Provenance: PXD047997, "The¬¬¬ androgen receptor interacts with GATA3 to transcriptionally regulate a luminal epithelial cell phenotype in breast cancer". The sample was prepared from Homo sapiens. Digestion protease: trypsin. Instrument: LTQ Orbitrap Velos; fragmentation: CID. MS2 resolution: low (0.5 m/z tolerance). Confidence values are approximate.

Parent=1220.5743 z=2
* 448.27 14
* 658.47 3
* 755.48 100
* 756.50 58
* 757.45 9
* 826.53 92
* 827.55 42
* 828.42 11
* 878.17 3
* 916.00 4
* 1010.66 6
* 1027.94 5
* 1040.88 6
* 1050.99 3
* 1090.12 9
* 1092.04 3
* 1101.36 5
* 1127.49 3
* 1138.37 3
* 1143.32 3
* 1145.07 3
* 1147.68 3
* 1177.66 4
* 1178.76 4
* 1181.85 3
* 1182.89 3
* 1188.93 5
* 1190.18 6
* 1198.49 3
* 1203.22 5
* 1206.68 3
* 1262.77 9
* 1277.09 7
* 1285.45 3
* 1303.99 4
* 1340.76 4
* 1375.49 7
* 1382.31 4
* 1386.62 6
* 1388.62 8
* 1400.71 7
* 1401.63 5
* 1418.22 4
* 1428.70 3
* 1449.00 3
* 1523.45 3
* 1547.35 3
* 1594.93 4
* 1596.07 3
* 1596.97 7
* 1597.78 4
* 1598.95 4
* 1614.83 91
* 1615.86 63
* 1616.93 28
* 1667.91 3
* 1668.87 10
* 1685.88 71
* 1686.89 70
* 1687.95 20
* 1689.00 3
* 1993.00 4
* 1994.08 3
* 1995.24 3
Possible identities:
1) MEDLMQVYDQFTLAPPLPSASS, probability 90%
Modified residues: none | Calculated monoisotopic mass: 2439.1338 Da | Error: +0.1 ppm | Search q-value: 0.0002 | Taxon: Homo sapiens | Precursor neutral mass: 2439.134 Da
What each peak is: {"y(5)": 448.27, "y(7)": 658.47, "y(8)": 755.48, "y(8) 13C": 756.50, "y(9)": 826.53, "y(9) 13C": 827.55, "b(8)": 1010.66, "b(11)": 1400.71, "b(11) 13C": 1401.63, "b(13)": 1614.83, "b(13) 13C": 1615.86, "b(14)-H2O": 1667.91, "b(14)-NH3": 1668.87, "b(14)": 1685.88, "b(14) 13C": 1686.89, "b(17)": 1993.00, "b(17) 13C": 1994.08}